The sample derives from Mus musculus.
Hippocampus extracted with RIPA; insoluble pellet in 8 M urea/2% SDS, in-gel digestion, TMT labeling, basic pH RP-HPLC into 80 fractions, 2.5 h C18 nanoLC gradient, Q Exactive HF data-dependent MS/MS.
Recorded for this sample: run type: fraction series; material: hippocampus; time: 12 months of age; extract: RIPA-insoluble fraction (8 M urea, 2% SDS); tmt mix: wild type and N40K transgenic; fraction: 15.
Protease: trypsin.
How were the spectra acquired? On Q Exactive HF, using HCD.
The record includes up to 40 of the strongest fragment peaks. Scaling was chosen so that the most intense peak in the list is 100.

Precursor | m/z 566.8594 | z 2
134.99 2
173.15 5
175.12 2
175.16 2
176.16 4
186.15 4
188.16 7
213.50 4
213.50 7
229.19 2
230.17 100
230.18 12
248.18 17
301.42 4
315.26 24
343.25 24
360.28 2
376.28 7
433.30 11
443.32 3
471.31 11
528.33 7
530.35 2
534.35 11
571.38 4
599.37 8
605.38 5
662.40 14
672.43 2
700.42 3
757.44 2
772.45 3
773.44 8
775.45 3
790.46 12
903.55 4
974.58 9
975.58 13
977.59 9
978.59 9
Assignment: (+229.16)-IQGATGK(+229.16)
Confidence: near certain
Modified residues: a TMT 6/10/11-plex tag on the N-terminus and a TMT 6/10/11-plex tag on K7
Formula: C44[13C]8H91N11[15N]2O14
Theoretical neutral mass: 1131.7018 Da
Precursor error: +2.2 ppm
Matched intensity: 67%
Bond coverage: 6 of 6
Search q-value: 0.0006
Protein: Ral GTPase-activating protein subunit beta (Ralgapb, Q8BQZ4)
Protein's organism: Mus musculus
Precursor neutral mass: 1131.704 Da
Matched peaks:
134.99 2 n/a
173.15 5 n/a
175.12 2 n/a
175.16 2 n/a
176.16 4 n/a
186.15 4 n/a
188.16 7 n/a
213.50 4 n/a
213.50 7 n/a
229.19 2 n/a
230.17 100 whole tag
230.18 12 n/a
248.18 17 n/a
301.42 4 n/a
315.26 24 a1
343.25 24 b1
360.28 2 n/a
376.28 7 y1
433.30 11 y2
443.32 3 a2
471.31 11 b2
528.33 7 b3
530.35 2 n/a
534.35 11 y3
571.38 4 a4
599.37 8 b4
605.38 5 y4
662.40 14 y5
672.43 2 a5
700.42 3 b5
757.44 2 b6
772.45 3 y6-18
773.44 8 y6-17
775.45 3 n/a
790.46 12 y6
903.55 4 n/a
974.58 9 n/a
975.58 13 n/a
977.59 9 n/a
978.59 9 n/a